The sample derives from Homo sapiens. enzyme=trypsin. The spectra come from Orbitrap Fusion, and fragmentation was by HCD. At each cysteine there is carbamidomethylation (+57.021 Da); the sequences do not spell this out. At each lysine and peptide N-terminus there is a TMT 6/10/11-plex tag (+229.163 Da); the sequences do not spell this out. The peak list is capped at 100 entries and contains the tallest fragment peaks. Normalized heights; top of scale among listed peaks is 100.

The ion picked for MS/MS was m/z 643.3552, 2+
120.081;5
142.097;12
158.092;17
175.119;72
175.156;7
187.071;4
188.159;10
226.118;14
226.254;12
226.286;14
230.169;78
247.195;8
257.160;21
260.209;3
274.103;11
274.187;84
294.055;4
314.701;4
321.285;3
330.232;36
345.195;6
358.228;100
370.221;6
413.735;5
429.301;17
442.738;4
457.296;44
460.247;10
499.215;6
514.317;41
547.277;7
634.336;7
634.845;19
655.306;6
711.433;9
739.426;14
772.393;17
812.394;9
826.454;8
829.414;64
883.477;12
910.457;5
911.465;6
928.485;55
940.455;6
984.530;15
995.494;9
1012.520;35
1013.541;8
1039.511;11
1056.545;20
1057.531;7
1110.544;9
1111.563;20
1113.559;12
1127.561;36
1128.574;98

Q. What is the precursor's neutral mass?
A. Neutral mass = 2 × (m/z − 1.00728) = 1284.696 Da.

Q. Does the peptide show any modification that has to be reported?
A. Negative.

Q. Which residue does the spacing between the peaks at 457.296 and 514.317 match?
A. Subtraction gives 57.021, which matches the residue mass of glycine (G) (57.021).

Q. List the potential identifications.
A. QVGPQSGEVR, high

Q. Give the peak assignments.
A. 158.092 -> y1-NH3, 175.119 -> y1, 187.071 -> internal GE, 226.118 -> internal PQ, 230.169 -> whole tag, 257.160 -> y2-NH3, 274.103 -> internal SGE, 274.187 -> y2, 330.232 -> a1, 358.228 -> b1, 429.301 -> a2, 457.296 -> b2, 460.247 -> y4, 499.215 -> internal PQSGE, 514.317 -> b3, 547.277 -> y5, 634.845 -> prec-NH3++, 711.433 -> a5, 739.426 -> b5, 772.393 -> y7, 812.394 -> y8-NH3, 826.454 -> b6, 829.414 -> y8, 883.477 -> b7, 911.465 -> y9-NH3, 928.485 -> y9, 984.530 -> a8, 995.494 -> b8-NH3, 1012.520 -> b8

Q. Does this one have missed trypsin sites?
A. No site was missed.

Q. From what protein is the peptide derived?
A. Methyl-CpG-binding domain protein 1 (MBD1, Q9UIS9), residues 99 to 108.

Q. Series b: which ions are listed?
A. b1, b2, b3, b5, b6, b7 and b8.

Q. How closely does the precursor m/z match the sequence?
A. Compared with the calculated m/z (643.3567), the error amounts to -2.4 ppm.